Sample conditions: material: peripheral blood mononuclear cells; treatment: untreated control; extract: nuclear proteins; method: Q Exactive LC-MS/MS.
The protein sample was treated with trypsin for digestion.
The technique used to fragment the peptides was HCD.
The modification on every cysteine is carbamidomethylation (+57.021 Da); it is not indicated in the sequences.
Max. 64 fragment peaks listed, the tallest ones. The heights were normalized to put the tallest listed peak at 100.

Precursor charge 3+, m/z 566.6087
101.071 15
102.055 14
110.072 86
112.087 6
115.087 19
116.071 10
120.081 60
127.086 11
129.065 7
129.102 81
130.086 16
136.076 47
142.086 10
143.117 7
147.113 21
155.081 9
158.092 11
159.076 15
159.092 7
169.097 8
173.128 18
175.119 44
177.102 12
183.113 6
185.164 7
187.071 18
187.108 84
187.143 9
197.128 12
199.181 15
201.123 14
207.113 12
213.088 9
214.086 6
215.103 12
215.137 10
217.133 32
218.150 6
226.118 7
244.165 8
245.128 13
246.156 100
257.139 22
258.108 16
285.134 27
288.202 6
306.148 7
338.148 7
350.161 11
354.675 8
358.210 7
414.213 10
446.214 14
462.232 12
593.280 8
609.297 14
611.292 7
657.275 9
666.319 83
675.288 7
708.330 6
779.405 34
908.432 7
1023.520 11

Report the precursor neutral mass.
Result 1696.804 Da; calc: (m/z − 1.00728) × 3.

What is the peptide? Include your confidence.
- HFM[+15.9949]KDPFLGFTDAR	firm, 99%

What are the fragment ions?
immonium H: 110.072
immonium R-NH3: 112.087
immonium F: 120.081
y1-NH3: 158.092
internal DA-CO: 159.076
y1: 175.119
internal DA: 187.071
internal DP: 213.088
internal PF-CO: 217.133
internal PF: 245.128
y2: 246.156
a2: 257.139
b2: 285.134
b5²⁺: 338.148
internal PFL: 358.210
y4: 462.232
y5: 609.297
b5-CH4SO: 611.292
b5-H2O: 657.275
y6: 666.319
b5: 675.288
y7: 779.405
y9: 1023.520